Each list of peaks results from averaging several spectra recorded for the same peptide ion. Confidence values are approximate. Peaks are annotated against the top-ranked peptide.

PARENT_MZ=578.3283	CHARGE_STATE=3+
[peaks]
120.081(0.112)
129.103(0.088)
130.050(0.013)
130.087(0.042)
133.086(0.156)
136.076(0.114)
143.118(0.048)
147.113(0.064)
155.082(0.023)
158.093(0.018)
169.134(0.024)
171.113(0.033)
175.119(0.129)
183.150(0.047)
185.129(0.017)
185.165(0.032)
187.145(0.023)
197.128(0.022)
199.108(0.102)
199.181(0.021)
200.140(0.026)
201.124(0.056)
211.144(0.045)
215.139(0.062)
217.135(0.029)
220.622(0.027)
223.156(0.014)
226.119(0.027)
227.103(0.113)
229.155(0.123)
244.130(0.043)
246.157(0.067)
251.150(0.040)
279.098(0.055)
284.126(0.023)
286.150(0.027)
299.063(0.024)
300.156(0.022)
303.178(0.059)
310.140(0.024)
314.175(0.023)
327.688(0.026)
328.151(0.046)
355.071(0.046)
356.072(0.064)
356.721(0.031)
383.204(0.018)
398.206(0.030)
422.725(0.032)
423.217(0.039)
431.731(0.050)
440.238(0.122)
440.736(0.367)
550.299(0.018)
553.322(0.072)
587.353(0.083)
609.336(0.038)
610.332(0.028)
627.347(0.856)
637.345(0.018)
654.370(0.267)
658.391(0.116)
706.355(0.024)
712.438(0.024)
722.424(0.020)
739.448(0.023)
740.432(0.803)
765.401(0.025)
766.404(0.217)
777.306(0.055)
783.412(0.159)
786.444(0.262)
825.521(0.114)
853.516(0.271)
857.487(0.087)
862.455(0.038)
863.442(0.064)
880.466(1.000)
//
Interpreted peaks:
175.119  y1 +R
303.178  y2 +Q
440.238  y3 +H
220.622  y3 2+
553.322  y4 +L
654.370  y5 +T
327.688  y5 2+
783.412  y6 +E
880.466  y7 +P
440.736  y7 2+
286.150  b2 +ER
627.347  b5 +ILD
314.175  b5 2+
740.432  b6 +I
853.516  b7 +I
158.093  y1-NH3
637.345  y5-NH3
765.401  y6-H2O
383.204  y6-H2O 2+
862.455  y7-H2O
863.442  y7-NH3
431.731  y7-H2O 2+
609.336  b5-H2O
722.424  b6-H2O
712.438  a6
825.521  a7
183.150  internal IP-CO
187.145  internal TL-CO
197.128  internal TL-H2O
199.108  internal PE-CO
211.144  internal IP
215.139  internal TL
223.156  internal LH-CO
227.103  internal PE
251.150  internal LH
310.140  internal PET-H2O
328.151  internal PET
706.355  internal PETLHQ
610.332  b5-H2O iso1
Candidates:
* ERILDIIPETLHQR: high, 99%
PTMs: none | Chemical formula: C76H129N23O23 | Calculated monoisotopic mass: 1731.9632 Da | Share of listed intensity explained: 69% | Bonds covered: 10 of 13 | Taxon: Escherichia coli

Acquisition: Biological source: Escherichia coli. Fragmentation was carried out by HCD.